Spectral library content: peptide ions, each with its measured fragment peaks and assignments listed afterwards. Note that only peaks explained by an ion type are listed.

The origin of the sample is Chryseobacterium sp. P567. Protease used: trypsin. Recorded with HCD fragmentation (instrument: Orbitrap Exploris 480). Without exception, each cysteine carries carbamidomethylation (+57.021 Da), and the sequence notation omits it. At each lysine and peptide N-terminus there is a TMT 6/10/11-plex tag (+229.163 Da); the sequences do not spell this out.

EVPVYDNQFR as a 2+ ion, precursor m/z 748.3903
- 120.081 | 6 (F immonium)
- 136.076 | 13 (Y immonium)
- 158.092 | 7 (y1-NH3)
- 169.134 | 4 (int. VP-CO)
- 175.119 | 25 (y1)
- 197.128 | 5 (int. VP)
- 230.170 | 34 (whole tag)
- 243.109 | 4 (int. NQ)
- 279.098 | 3 (int. YD)
- 305.161 | 8 (y2-NH3)
- 322.188 | 5 (y2)
- 331.218 | 24 (a1)
- 359.213 | 97 (b1)
- 393.140 | 4 (int. YDN)
- 430.286 | 30 (a2)
- 450.246 | 4 (y3)
- 458.281 | 66 (b2)
- 475.218 | 7 (int. PVYD)
- 547.262 | 7 (y4-NH3)
- 555.333 | 5 (b3)
- 564.289 | 72 (y4)
- 589.260 | 3 (int. PVYDN)
- 626.408 | 6 (a4)
- 654.402 | 31 (b4)
- 679.317 | 5 (y5)
- 717.318 | 4 (int. PVYDNQ)
- 739.387 | 6 (precursor-H2O^2+)
- 739.877 | 4 (precursor-NH3^2+)
- 789.470 | 4 (a5)
- 817.464 | 10 (b5)
- 842.378 | 9 (y6)
- 932.491 | 29 (b6)
- 941.446 | 6 (y7)
- 1021.470 | 6 (y8-NH3)
- 1038.499 | 100 (y8)
- 1046.535 | 9 (b7)
- 1137.568 | 30 (y9)
- 1174.591 | 5 (b8)
ID confidence: 99%

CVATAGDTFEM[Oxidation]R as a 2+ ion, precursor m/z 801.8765
- 120.081 | 4 (F immonium)
- 158.092 | 2 (y1-NH3)
- 175.119 | 6 (y1)
- 230.170 | 8 (whole tag)
- 258.156 | 9 (y2-CH4SO)
- 322.154 | 2 (y2)
- 362.206 | 4 (a1)
- 390.201 | 12 (b1)
- 461.274 | 4 (a2)
- 489.269 | 6 (b2)
- 560.306 | 6 (b3)
- 635.314 | 13 (y5-CH4SO)
- 661.353 | 5 (b4)
- 699.313 | 3 (y5)
- 732.391 | 3 (b5)
- 769.876 | 100 (precursor-CH4SO^2+)
- 789.412 | 2 (b6)
- 792.871 | 1 (precursor-H2O^2+)
- 878.397 | 2 (y8-CH4SO)
- 904.437 | 14 (b7)
- 979.446 | 4 (y9-CH4SO)
- 987.474 | 2 (b8-H2O)
- 1005.486 | 5 (b8)
- 1050.484 | 7 (y10-CH4SO)
- 1124.559 | 2 (a9)
- 1149.552 | 5 (y11-CH4SO)
- 1152.552 | 2 (b9)
- 1253.602 | 2 (a10)
- 1281.595 | 4 (b10)
ID confidence: 99%